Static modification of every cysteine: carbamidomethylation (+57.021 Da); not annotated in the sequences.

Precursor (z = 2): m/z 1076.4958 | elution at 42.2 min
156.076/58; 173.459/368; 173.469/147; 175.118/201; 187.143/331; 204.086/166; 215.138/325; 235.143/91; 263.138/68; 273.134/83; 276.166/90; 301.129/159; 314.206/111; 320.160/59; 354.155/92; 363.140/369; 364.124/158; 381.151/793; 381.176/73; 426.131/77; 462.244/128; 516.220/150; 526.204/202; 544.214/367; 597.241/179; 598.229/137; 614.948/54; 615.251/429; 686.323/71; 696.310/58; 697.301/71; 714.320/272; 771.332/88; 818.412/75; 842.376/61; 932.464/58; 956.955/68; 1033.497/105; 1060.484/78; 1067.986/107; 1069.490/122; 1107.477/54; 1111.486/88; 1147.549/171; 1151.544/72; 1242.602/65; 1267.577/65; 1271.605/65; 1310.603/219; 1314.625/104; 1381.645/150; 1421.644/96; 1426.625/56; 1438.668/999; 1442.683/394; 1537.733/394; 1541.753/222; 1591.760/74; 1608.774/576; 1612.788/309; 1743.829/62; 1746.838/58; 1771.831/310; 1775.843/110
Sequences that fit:
* ENHYAVGAYNTNNLEWTR (confidence 0.99)
Formula: C94H134N28O31 | Cleavages seen: 13 of 17 | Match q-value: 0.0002
Ion assignments: 175.118: y1; 273.134: int. HY-CO; 276.166: y2; 301.129: int. HY; 363.140: b3-H2O; 364.124: b3-NH3; 381.151: b3; 462.244: y3; 516.220: a4; 526.204: b4-H2O; 544.214: b4; 597.241: b5-H2O; 598.229: b5-NH3; 615.251: b5; 686.323: a6; 696.310: b6-H2O; 714.320: b6; 771.332: b7; 818.412: y6; 842.376: b8; 932.464: y7; 1033.497: y8; 1067.986: prec-NH3++; 1147.549: y9; 1310.603: y10; 1381.645: y11; 1421.644: y12-NH3; 1438.668: y12; 1537.733: y13; 1608.774: y14; 1771.831: y15

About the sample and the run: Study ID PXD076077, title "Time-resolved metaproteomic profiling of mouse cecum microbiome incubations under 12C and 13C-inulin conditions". Peptides were produced with trypsin as the protease. Precursors were fragmented using HCD; instrument: Orbitrap Fusion.